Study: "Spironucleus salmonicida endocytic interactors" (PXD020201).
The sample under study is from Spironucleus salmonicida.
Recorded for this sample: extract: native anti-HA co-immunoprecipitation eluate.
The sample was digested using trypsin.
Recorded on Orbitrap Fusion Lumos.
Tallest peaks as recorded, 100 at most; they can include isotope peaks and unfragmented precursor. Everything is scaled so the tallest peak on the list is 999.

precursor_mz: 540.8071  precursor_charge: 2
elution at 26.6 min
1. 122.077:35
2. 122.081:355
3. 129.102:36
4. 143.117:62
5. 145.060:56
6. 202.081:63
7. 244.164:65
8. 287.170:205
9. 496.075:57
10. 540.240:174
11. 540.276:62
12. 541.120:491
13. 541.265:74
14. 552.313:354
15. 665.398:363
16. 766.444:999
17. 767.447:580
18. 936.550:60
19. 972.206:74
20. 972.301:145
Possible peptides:
  SGGITITYLR (0.99)
Modified residues: none
Cleavages seen: 5 of 9
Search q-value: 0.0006
Source protein: Pyruvate-flavodoxin oxidoreductase 2 (SS50377_18347, K7R5F6)
Residues: 459-468
Organism: Spironucleus salmonicida
Observed mass: 1079.600 Da
Fragment matches: 145.060 [b2+], 202.081 [b3+], 552.313 [y4+], 665.398 [y5+], 766.444 [y6+], 767.447 [y6+ isotope], 936.550 [y8+]